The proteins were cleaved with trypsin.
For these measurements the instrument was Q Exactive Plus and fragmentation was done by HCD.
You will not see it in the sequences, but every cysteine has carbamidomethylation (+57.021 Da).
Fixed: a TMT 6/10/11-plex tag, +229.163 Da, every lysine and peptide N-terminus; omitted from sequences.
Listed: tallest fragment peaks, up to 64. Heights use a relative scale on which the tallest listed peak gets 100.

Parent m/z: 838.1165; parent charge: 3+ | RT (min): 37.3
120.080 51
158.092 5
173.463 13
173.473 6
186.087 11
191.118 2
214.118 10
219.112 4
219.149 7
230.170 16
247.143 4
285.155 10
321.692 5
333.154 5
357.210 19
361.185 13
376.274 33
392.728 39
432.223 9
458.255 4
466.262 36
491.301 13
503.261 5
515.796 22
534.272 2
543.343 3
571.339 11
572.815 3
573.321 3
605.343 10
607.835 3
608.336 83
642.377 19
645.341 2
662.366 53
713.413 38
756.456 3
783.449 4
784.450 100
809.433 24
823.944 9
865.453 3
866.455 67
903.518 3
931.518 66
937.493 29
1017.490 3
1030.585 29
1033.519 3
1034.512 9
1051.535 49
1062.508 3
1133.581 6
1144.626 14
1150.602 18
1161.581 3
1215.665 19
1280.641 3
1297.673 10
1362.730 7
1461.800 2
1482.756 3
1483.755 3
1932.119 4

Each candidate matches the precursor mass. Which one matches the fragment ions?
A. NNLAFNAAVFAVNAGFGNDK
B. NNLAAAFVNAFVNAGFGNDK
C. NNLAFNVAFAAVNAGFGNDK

NNLAAAFVNAFVNAGFGNDK, candidate B.

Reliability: 0.99
Peak labels:
y1+: 376.274
y2+: 491.301
y3+: 605.343
y4+: 662.366
y5+: 809.433
y6+: 866.455
y7+: 937.493
y8+: 1051.535
y9+: 1150.602
y10+: 1297.673
y12+: 1482.756
b2+: 458.255
b3+: 571.339
b4+: 642.377
b5+: 713.413
b6+: 784.450
b7+: 931.518
b8+: 1030.585
b9+: 1144.626
b10+: 1215.665
b11+: 1362.730
b12+: 1461.800
y4-NH3+: 645.341
y8-H2O+: 1033.519
y8-NH3+: 1034.512
y9-NH3+: 1133.581
y10-NH3+: 1280.641
a3+: 543.343
a6+: 756.456
a7+: 903.518
int. NA-CO: 158.092
int. NA: 186.087
int. AF-CO: 191.118
int. VN: 214.118
int. AF: 219.112
int. FV-CO: 219.149
int. FV: 247.143
int. VNA: 285.155
int. NAF: 333.154
int. FVN: 361.185
int. AFVN: 432.223
Imm-F: 120.080
tag ion: 230.170
y12+ isotope: 1483.755